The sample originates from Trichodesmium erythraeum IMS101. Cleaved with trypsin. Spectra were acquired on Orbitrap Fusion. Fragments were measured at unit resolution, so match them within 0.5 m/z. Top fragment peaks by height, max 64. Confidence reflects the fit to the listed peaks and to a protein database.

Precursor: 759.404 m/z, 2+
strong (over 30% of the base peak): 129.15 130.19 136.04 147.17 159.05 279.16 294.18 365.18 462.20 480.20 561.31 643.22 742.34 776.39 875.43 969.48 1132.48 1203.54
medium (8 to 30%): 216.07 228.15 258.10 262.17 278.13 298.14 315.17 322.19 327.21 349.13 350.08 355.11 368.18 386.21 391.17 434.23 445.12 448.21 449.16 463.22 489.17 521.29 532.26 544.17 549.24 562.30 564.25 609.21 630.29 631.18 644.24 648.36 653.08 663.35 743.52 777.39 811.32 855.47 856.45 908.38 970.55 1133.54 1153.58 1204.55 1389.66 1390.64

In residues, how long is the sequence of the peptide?
13 residues in total.

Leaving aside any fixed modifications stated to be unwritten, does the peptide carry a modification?
No, none.

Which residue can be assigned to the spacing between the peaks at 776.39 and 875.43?
A gap of 99.04 fits valine (V), residue mass 99.07.

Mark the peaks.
[(147.17, "y(1)"), (294.18, "y(2)"), (365.18, "y(3)"), (480.20, "y(4)"), (643.22, "y(5)"), (742.34, "y(6)"), (855.47, "y(7)"), (969.48, "y(8)"), (1132.48, "y(9)"), (1203.54, "y(10)"), (1389.66, "y(12)"), (216.07, "b(2)"), (315.17, "b(3)"), (386.21, "b(4)"), (549.24, "b(5)"), (663.35, "b(6)"), (776.39, "b(7)"), (875.43, "b(8)"), (1153.58, "b(10)"), (129.15, "y(1)-H2O"), (462.20, "y(4)-H2O"), (298.14, "b(3)-NH3"), (368.18, "b(4)-H2O"), (532.26, "b(5)-NH3"), (521.29, "a(5)"), (136.04, "imm(Y)"), (644.24, "y(5) 13C"), (743.52, "y(6) 13C"), (777.39, "b(7) 13C"), (970.55, "y(8) 13C"), (1133.54, "y(9) 13C"), (1204.55, "y(10) 13C"), (1390.64, "y(12) 13C")]

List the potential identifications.
KSVAYNIVYDAFK, confident